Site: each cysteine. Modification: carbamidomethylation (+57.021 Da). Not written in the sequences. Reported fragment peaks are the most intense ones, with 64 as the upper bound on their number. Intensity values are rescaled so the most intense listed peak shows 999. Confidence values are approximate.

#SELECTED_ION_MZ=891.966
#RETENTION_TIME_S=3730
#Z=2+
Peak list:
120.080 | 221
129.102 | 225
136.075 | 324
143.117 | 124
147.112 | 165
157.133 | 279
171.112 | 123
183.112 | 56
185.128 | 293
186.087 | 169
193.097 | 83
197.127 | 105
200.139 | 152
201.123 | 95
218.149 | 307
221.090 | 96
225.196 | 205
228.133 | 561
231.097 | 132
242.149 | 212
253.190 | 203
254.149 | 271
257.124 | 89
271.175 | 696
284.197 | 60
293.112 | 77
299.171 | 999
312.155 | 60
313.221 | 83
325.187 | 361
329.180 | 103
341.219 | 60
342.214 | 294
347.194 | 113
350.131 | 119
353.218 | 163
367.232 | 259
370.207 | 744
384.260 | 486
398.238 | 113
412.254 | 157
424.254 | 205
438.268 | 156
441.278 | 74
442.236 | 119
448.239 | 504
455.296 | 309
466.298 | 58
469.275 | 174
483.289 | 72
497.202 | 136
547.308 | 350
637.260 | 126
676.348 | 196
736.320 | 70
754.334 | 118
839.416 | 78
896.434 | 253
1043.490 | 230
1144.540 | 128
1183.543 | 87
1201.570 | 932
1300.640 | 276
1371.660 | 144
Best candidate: LAGGLAVGTFGYEVTEAK (99%)
Mods: none | Calculated monoisotopic mass: 1781.9200 Da | Backbone bonds with an ion: 16 of 17 | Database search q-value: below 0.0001 | From protein: Outer membrane protein beta-barrel domain-containing protein (HMPREF9195_00661, A0AA87TFW9) | Protein positions: 117-134
Peaks accounted for:
120.080,immonium F
129.102,y1-H2O
136.075,immonium Y
143.117,int. GL-CO
147.112,y1
157.133,a2
171.112,int. GL
185.128,b2
186.087,int. AGG
193.097,int. GY-CO
200.139,y2-H2O
201.123,y2-NH3
218.149,y2
221.090,int. GY
228.133,int. GGL
231.097,int. TE
242.149,b3
271.175,a4
284.197,int. LAV
293.112,int. YE
299.171,b4
329.180,y3-H2O
341.219,int. GLAV
347.194,y3
350.131,int. GYE
384.260,a5
412.254,b5
448.239,y4
455.296,a6
483.289,b6
497.202,int. FGYE
547.308,y5
676.348,y6
839.416,y7
896.434,y8
1043.490,y9
1144.540,y10
1201.570,y11
1300.640,y12
1371.660,y13

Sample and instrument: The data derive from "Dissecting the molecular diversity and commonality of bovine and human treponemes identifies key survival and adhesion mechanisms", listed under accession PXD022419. Experimental condition: material: cell pellet. Protease: trypsin. Measured on Q Exactive.